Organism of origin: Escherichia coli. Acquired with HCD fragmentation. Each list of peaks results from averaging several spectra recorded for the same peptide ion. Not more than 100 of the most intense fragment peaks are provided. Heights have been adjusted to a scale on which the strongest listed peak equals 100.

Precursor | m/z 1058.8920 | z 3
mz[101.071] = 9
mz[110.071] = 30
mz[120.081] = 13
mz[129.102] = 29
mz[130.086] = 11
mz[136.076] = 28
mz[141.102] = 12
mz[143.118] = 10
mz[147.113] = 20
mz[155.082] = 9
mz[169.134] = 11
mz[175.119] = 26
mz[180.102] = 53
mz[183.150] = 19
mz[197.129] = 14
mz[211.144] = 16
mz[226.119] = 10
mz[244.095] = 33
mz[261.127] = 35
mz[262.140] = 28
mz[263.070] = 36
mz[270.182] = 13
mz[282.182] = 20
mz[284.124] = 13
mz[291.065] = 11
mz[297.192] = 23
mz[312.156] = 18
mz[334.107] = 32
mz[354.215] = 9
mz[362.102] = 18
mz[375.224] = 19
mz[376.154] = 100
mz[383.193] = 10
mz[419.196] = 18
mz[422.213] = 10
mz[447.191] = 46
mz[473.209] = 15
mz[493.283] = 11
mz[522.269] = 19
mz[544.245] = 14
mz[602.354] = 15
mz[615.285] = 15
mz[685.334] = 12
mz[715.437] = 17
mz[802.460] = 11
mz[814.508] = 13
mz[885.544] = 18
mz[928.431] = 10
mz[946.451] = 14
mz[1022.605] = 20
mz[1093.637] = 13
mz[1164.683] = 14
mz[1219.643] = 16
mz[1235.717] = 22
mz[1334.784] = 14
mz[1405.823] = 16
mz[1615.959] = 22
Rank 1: IM(+15.99)DAPAPGGLGGTYAGNPLAVAAAHAVLNIIDK
Posterior probability: 0.99
Not ruled out: none
PTMs: oxidation on M2; Formula: C141H228N38O43S; Monoisotopic mass: 3173.6543 Da; Explained intensity: 69%; Bonds covered: 19 of 32; Source protein: 4-aminobutyrate aminotransferase PuuE (puuE, P50457); Species: Escherichia coli
Identified fragments:
- immonium H, 110.071
- y1-18, 129.102
- y1-17, 130.086
- immonium Y, 136.076
- y1, 147.113
- internal-PG, 155.082
- internal-PL-28, 183.150
- b2-64, 197.129
- internal-PL, 211.144
- internal-APG, 226.119
- b2, 261.127
- y2, 262.140
- internal-M(+15.99)D, 263.070
- internal-PLA, 282.182
- internal-DAP, 284.124
- b3-64, 312.156
- internal-M(+15.99)DA, 334.107
- y3, 375.224
- b3, 376.154
- b4-64, 383.193
- a4, 419.196
- b4, 447.191
- internal-PAPGGL, 493.283
- b5, 544.245
- y5, 602.354
- b6, 615.285
- y6, 715.437
- y7, 814.508
- y8, 885.544
- y9, 1022.605
- y10, 1093.637
- y11, 1164.683
- y12, 1235.717
- y13, 1334.784
- y14, 1405.823
- y16, 1615.959